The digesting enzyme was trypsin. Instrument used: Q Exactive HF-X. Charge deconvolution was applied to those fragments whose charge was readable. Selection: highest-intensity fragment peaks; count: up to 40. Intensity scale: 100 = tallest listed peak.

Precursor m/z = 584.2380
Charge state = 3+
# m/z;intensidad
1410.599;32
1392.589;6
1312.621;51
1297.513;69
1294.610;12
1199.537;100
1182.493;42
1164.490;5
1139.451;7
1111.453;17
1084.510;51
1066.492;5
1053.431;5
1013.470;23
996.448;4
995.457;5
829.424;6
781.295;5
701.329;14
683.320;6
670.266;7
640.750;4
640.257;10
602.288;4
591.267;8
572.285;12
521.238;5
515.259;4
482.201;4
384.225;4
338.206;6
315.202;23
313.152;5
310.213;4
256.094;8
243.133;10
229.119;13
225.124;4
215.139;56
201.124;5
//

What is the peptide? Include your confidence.
EIIDAS(+79.97)DKEGMS(+79.97)PAK [secure, 99%]

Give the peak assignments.
201.12: y2-NH3
215.14: a2
225.12: b2-H2O
229.12: ID internal
243.13: b2
315.20: y3
338.21: b3-H2O
384.23: y4-H3PO4
482.20: y4
515.26: y5-H3PO4
572.29: y6-H3PO4
670.27: y6
701.33: y7-H3PO4
781.30: y7-H2O
829.42: y8-H3PO4
1111.45: y10-H3PO4
1182.49: y11-H3PO4
1297.51: y12-H3PO4
1410.60: y13-H3PO4

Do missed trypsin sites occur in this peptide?
1 altogether: after K8.